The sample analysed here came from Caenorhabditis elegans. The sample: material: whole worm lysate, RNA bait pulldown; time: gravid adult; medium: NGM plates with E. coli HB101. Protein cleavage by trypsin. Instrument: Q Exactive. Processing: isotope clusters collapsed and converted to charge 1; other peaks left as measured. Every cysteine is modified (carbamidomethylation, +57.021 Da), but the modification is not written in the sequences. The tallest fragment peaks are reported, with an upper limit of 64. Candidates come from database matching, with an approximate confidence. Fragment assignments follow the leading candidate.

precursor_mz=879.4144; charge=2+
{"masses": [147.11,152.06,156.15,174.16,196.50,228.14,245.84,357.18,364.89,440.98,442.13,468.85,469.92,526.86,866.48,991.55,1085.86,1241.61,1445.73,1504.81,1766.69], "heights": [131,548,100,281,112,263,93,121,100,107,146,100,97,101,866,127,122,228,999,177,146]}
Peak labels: 147.11 -> y1, 866.48 -> y8, 1241.61 -> y11, 228.14 -> b2, 357.18 -> b3
Peptide call: VQECPYDPGGYFVVK (prob. 0.90)
PTMs: only the fixed ones
Calculated monoisotopic mass: 1756.8131 Da
Intensity explained: 32%
From protein: DNA-directed RNA polymerase subunit beta (rpc-2, Q27492)
Organism: Caenorhabditis elegans
Residues the ladder does not order: V1-Q2, P5-D7, P8-V14